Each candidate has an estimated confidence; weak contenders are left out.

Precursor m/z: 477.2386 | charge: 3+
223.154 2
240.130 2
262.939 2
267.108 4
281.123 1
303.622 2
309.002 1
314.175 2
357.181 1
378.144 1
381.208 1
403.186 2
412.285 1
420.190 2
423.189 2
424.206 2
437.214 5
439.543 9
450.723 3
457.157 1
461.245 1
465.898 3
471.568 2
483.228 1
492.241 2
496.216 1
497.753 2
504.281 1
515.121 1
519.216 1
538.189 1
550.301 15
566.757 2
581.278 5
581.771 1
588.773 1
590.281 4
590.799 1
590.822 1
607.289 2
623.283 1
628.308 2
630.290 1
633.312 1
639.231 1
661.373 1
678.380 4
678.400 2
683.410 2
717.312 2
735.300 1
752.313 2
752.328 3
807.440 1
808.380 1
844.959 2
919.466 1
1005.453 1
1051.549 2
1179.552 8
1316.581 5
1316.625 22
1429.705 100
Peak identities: 437.214 y3 | 550.301 y4 | 678.400 y5 | 807.440 y6 | 461.245 y7++ | 1179.552 y9 | 590.281 y9++ | 1316.625 y10 | 623.283 b5 | 752.328 b6 | 628.308 b10++ | 420.190 y3-NH3 | 661.373 y5-NH3 | 581.278 y9-H2O++ | 581.771 y9-NH3++ | 735.300 b6-NH3 | 223.154 a2 | 471.568 parent-NH3+++ | 1429.705 parent | 504.281 internal KLFD
Peptide candidates: {"LHEENEKLFDR": 0.99}
Chemical formula: C62H96N18O21 | Monoisotopic mass: 1428.6997 Da | Mass error: -4.0 ppm | Share of listed intensity explained: 68% | Cleavages seen: 8 of 10 | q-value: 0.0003 | Observed mass: 1428.694 Da

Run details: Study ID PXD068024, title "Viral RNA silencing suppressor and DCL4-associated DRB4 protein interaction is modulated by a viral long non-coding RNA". Source species: Nicotiana benthamiana. Sample conditions: material: leaf; treatment: TurboID-EYFP-p14 (bait); extract: streptavidin enrichment of biotinylated proteins; dose: 200 µM biotin; time: 40 h post-infiltration plus 6 h biotin; method: timsTOF Pro 2, DDA. Proteins were digested with trypsin.